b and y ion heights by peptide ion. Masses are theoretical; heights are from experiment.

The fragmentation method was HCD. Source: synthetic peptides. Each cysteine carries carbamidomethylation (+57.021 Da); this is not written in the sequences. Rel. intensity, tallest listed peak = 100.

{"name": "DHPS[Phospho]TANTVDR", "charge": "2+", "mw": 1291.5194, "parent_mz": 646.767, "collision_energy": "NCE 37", "msms": [[175.119, 18, "y1"], [253.093, 100, "b2"], [290.146, 2, "y2"], [350.146, 2, "b3"], [389.214, 2, "y3"], [490.262, 3, "y4"], [520.724, 3, "y9²⁺"], [604.305, 6, "y5"], [675.342, 6, "y6"], [776.390, 9, "y7"]]}

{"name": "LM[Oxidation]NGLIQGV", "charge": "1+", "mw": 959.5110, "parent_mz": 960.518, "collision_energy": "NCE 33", "msms": [[118.086, 3, "y1"], [261.127, 37, "b2"], [303.166, 14, "y3"], [375.170, 13, "b3"], [416.250, 7, "y4"], [432.191, 100, "b4"], [545.275, 52, "b5"], [658.359, 11, "b6"], [786.418, 3, "b7"], [843.439, 1, "b8"]]}

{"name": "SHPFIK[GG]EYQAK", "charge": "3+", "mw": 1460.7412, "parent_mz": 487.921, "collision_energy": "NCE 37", "msms": [[147.113, 25, "y1"], [218.150, 20, "y2"], [225.098, 100, "b2"], [255.140, 4, "y4²⁺"], [322.151, 7, "b3"], [346.208, 7, "y3"], [412.724, 3, "b6²⁺"], [469.219, 21, "b4"], [497.272, 2, "y7²⁺"], [509.272, 27, "y4"], [582.303, 12, "b5"], [619.332, 2, "y9²⁺"], [638.314, 29, "y5"], [880.452, 7, "y6"], [993.536, 4, "y7"], [1140.605, 3, "y8"]]}

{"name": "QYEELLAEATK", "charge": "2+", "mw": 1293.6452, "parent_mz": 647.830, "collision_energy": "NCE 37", "msms": [[147.113, 50, "y1"], [248.160, 71, "y2"], [292.129, 10, "b2"], [319.198, 74, "y3"], [421.172, 7, "b3"], [448.240, 47, "y4"], [502.269, 2, "y9²⁺"], [519.277, 100, "y5"], [550.214, 2, "b4"], [632.361, 78, "y6"], [745.445, 38, "y7"], [874.488, 26, "y8"], [1003.531, 26, "y9"], [1166.594, 5, "y10"]]}

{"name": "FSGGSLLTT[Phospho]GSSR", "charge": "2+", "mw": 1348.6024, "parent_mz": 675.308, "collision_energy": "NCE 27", "msms": [[175.119, 10, "y1"], [235.108, 34, "b2"], [262.151, 10, "y2"], [349.151, 10, "b4"], [406.204, 43, "y4"], [436.183, 16, "b5"], [501.237, 6, "y9²⁺"], [549.267, 32, "b6"], [558.258, 25, "y11²⁺"], [587.219, 17, "y5"], [601.774, 17, "y12²⁺"], [662.351, 22, "b7"], [688.266, 83, "y6"], [801.350, 100, "y7"], [914.434, 51, "y8"], [1001.466, 41, "y9"], [1058.488, 21, "y10"], [1115.509, 76, "y11"], [1202.541, 32, "y12"]]}

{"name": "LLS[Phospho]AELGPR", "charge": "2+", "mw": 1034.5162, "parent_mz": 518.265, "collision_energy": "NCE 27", "msms": [[175.119, 6, "y1"], [227.175, 42, "b2"], [272.172, 5, "y2"], [329.193, 35, "y3"], [394.174, 8, "b3"], [442.277, 29, "y4"], [461.723, 21, "y8²⁺"], [571.320, 24, "y5"], [594.253, 5, "b5"], [642.357, 25, "y6"], [809.355, 100, "y7"], [922.439, 9, "y8"]]}

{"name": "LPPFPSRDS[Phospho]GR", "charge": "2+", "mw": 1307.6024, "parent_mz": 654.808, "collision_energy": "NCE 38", "msms": [[175.119, 100, "y1"], [211.144, 99, "b2"], [232.140, 69, "y2"], [308.197, 30, "b3"], [854.352, 30, "y7"], [1098.473, 38, "y9"]]}

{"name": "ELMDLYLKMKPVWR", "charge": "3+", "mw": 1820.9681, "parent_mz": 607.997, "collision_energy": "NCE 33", "msms": [[175.119, 13, "y1"], [243.134, 21, "b2"], [279.163, 15, "y4²⁺"], [343.211, 2, "y5²⁺"], [361.198, 6, "y2"], [374.174, 2, "b3"], [408.731, 1, "y6²⁺"], [460.267, 7, "y3"], [472.779, 24, "y7²⁺"], [489.201, 2, "b4"], [529.321, 26, "y8²⁺"], [557.319, 100, "y4"], [610.852, 50, "y9²⁺"], [667.394, 46, "y10²⁺"], [685.414, 31, "y5"], [724.908, 77, "y11²⁺"], [790.428, 80, "y12²⁺"], [816.455, 51, "y6"], [846.970, 6, "y13²⁺"], [944.550, 33, "y7"], [1057.634, 13, "y8"], [1220.697, 4, "y9"]]}

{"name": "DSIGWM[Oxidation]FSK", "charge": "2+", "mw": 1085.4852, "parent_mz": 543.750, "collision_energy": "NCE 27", "msms": [[147.113, 3, "y1"], [203.066, 13, "b2"], [234.145, 4, "y2"], [316.150, 3, "b3"], [373.172, 4, "b4"], [381.213, 5, "y3"], [386.178, 1, "y6²⁺"], [442.720, 24, "y7²⁺"], [528.249, 10, "y4"], [714.328, 18, "y5"], [771.349, 100, "y6"], [884.433, 13, "y7"]]}

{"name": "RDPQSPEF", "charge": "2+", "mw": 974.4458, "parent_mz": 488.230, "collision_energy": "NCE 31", "msms": [[166.086, 62, "y1"], [249.127, 4, "b4²⁺"], [272.135, 30, "b2"], [295.129, 3, "y2"], [369.188, 3, "b3"], [392.182, 35, "y3"], [479.214, 6, "y4"], [497.247, 41, "b4"], [584.279, 100, "b5"], [681.331, 3, "b6"], [810.374, 71, "b7"]]}

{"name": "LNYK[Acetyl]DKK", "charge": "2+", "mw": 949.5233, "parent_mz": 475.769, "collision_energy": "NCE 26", "msms": [[147.113, 45, "y1"], [228.134, 68, "b2"], [275.208, 72, "y2"], [362.205, 16, "y5²⁺"], [390.235, 9, "y3"], [391.198, 5, "b3"], [419.227, 67, "y6²⁺"], [560.340, 28, "y4"], [676.330, 26, "b5"], [723.404, 100, "y5"], [804.425, 5, "b6"], [837.446, 64, "y6"]]}